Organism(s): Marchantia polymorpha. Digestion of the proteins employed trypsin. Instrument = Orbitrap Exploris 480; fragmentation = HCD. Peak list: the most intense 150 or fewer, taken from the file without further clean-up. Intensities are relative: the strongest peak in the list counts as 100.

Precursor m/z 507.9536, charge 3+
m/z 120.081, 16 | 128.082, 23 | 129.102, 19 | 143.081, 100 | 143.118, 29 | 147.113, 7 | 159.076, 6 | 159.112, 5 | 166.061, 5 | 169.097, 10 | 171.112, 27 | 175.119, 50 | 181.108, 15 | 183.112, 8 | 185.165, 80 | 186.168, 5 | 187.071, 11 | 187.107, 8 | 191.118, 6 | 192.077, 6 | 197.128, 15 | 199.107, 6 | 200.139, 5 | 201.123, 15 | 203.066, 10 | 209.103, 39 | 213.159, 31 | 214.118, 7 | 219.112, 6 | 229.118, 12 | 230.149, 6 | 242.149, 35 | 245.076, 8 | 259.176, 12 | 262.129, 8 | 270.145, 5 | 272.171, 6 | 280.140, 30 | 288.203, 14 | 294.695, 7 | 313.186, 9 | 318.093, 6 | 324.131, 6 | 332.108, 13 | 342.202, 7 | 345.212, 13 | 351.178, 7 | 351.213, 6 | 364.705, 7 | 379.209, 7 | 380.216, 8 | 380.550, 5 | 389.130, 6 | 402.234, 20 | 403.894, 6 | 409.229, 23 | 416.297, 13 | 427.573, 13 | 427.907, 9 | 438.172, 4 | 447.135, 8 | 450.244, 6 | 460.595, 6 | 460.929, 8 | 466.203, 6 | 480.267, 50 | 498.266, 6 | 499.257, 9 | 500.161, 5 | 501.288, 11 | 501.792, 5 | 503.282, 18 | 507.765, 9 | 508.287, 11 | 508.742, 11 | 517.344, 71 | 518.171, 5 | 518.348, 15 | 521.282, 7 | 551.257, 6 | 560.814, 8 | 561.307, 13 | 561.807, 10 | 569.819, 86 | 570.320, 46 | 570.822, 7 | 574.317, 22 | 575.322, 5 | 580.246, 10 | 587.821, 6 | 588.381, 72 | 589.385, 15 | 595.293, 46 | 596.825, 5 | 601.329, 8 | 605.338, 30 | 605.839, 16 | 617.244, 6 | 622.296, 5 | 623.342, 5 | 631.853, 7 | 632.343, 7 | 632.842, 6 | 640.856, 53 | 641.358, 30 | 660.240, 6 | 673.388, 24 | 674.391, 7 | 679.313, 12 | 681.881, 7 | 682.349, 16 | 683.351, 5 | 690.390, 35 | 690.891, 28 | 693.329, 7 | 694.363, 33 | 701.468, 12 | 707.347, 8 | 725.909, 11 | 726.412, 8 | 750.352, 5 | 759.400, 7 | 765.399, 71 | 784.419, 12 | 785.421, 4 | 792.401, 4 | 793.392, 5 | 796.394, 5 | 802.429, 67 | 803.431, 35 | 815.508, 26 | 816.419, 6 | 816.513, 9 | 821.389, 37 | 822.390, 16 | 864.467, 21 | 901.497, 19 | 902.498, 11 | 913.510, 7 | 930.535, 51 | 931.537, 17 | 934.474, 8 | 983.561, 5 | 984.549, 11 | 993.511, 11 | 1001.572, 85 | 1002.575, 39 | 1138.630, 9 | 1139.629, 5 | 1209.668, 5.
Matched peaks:
  175.12 y1 +R
  288.20 y2 +I
  416.30 y3 +K
  517.34 y4 +T
  259.18 y4^2
  588.38 y5 +A
  294.70 y5^2
  701.47 y6 +L
  815.51 y7 +N
  930.54 y8 +D
  1001.57 y9 +A
  501.29 y9^2
  1138.63 y10 +H
  569.82 y10^2
  1209.67 y11 +A
  605.34 y11^2
  640.86 y12^2 +A
  427.57 y12^3
  690.39 y13^2 +V
  460.60 y13^3
  725.91 y14^2 +A
  143.08 b2 +AA
  242.15 b3 +V
  313.19 b4 +A
  521.28 b6 +AH
  707.35 b8 +AD
  821.39 b9 +N
  934.47 b10 +L
  200.14 y3-17^2
  913.51 y8-17
  983.56 y9-18
  984.55 y9-17
  560.81 y10-18^2
  561.31 y10-17^2
  596.83 y11-17^2
  631.85 y12-18^2
  632.34 y12-17^2
  681.88 y13-17^2
  793.39 a9
  143.12 int AV-28
  159.08 int AD-28
  171.11 int AV
  181.11 int AH-28
  187.07 int AD
  209.10 int AH
  230.15 int TK
  280.14 int AAH
  324.13 int HAD
  351.18 int AAHA
  379.21 int VAAH
  438.17 int HADN
  427.91 y12^3+i
  460.93 y13^3+i
  501.79 y9^2+i
  518.35 y4+i
  561.81 y10-17^2+i
  570.32 y10^2+i
  570.82 y10^2+2i
  589.39 y5+i
  605.84 y11^2+i
  632.84 y12-17^2+i
  641.36 y12^2+i
  690.89 y13^2+i
  726.41 y14^2+i
  816.51 y7+i
  822.39 b9+i
  931.54 y8+i
  1002.58 y9+i
  1139.63 y10+i
Candidate peptides: {"AAVAAHADNLATKIR": "confident, 99%"}
Elemental formula: C65H112N22O20; Mass error: -2.2 ppm; Share of listed intensity explained: 57%; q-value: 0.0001; Protein match: Dihydrolipoyl dehydrogenase (AXG93_369s1030, A0A176VSI1)
Further peaks fit a co-eluting peptide: IVEVATGPTK [z=2] - y1 147.11, b2 213.16, b3 342.20, y3 345.21, y4 402.23, y5 503.28, y6 574.32, y7 673.39, y8 802.43, y9 901.50